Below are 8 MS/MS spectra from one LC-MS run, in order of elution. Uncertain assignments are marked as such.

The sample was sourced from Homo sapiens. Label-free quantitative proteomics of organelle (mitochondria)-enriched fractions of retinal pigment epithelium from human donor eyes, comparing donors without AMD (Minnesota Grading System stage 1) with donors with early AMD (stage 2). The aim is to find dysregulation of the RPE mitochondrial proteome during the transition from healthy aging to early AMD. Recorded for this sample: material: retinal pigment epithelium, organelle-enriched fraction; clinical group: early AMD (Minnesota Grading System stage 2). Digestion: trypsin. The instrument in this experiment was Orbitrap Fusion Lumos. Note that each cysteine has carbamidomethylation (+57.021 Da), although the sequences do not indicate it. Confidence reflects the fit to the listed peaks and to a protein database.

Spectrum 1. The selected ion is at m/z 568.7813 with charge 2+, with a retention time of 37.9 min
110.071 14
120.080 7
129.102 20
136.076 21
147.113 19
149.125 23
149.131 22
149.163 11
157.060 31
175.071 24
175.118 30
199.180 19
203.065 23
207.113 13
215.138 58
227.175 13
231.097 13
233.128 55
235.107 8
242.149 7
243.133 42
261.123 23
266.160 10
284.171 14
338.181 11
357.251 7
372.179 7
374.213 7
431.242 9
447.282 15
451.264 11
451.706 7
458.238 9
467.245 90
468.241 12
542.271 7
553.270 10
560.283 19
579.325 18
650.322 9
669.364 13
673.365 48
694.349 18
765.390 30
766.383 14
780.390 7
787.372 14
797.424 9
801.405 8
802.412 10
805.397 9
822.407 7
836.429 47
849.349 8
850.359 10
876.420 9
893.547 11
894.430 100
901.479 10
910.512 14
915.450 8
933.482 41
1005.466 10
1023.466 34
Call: LEEADQLYR (prob. 99%)
Labelled peaks: Imm-Y (136.076) | y1 (175.118) | a2 (215.138) | b2 (243.133) | y2 (338.181) | b3 (372.179) | y3 (451.264) | y4 (579.325) | y5 (694.349) | y6 (765.390) | y7-18 (876.420) | y7 (894.430) | y8-18 (1005.466) | y8 (1023.466)

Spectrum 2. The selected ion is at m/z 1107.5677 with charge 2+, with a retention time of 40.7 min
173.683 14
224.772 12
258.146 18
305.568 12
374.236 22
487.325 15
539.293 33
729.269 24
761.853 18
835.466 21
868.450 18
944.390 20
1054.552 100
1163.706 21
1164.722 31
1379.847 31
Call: unknown

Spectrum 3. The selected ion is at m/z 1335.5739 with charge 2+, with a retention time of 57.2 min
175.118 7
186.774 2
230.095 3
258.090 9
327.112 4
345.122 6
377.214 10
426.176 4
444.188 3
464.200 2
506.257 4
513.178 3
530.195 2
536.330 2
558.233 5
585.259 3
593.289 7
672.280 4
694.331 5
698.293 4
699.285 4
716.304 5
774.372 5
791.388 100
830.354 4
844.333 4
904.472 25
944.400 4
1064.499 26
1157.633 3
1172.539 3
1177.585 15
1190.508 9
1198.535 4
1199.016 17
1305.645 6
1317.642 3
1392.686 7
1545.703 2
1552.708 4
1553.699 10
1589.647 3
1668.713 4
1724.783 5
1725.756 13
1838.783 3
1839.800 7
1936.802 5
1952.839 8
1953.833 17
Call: none found
A peptide near this m/z would explain some peaks: GTNPCSVNNGDCSQLCLPTSETTR [z=2] - y1 (175.118) | y3 (377.214) | y4 (506.257) | y5 (593.289) | b7 (716.304) | y7 (791.388) | y8 (904.472) | y9 (1064.499) | y10 (1177.585) | y11 (1305.645) | y12 (1392.686) | y13 (1552.708) | y17 (1952.839)

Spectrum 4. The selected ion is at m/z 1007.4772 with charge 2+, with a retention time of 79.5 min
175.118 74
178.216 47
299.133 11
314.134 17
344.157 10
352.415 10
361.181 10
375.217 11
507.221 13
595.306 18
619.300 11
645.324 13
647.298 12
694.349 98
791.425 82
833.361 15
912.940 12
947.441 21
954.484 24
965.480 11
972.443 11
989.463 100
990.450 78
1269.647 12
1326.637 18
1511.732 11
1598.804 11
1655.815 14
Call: SDRGSGQGDSLYPVGYLDK (prob. 90%)
Labelled peaks: y3 (375.217) | y5 (595.306) | int. PVGYLD (645.324) | y7 (791.425) | y8 (954.484) | y11 (1269.647) | y12 (1326.637) | y14 (1511.732) | y16 (1655.815)

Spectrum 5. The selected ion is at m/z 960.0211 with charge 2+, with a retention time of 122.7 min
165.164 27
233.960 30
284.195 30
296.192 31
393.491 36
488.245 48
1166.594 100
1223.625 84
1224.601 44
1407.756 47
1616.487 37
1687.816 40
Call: LAVVEALGPMSHLLPSER (prob. 90%)
Labelled peaks: b3 (284.195) | y4 (488.245) | y10 (1166.594) | y11 (1223.625) | y13 (1407.756)

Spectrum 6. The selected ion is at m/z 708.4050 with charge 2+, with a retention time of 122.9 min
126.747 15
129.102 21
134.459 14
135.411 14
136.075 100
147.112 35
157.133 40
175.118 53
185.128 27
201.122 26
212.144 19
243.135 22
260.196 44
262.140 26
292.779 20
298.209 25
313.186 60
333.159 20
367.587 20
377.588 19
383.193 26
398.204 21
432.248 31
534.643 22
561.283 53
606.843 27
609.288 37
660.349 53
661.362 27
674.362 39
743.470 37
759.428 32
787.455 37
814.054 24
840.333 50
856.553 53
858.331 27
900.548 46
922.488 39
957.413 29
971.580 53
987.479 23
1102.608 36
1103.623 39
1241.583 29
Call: no peptide assigned

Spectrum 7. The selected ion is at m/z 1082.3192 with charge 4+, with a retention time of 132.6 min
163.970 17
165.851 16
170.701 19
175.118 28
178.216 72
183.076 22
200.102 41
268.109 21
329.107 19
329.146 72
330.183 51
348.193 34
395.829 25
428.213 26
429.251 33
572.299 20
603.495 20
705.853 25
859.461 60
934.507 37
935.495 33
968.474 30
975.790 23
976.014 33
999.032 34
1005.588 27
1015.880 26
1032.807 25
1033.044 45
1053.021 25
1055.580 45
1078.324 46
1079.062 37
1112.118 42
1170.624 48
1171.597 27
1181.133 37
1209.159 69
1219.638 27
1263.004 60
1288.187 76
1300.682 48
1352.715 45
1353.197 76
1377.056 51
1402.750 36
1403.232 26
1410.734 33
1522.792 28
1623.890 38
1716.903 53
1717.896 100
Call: AQEVLEFHQSLGALVEGTGHLLEAHYARPEVVGQTSALLR (prob. 90%)
Labelled peaks: y1 (175.118) | b2-17 (183.076) | b2 (200.102) | b3 (329.146) | b4 (428.213) | b13^2 (705.853) | y17^2 (934.507) | y18^2 (999.032) | y19^2 (1055.580) | y20^2 (1112.118) | y33^3 (1170.624) | y22^2 (1209.159) | y34^3 (1219.638) | y24^2 (1288.187) | y25^2 (1352.715) | y29^2 (1522.792)

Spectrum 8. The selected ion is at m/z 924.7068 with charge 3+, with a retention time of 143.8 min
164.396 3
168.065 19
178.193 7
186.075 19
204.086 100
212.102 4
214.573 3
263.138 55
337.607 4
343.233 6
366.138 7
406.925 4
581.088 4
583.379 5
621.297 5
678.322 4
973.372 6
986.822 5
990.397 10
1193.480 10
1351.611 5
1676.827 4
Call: no peptide assigned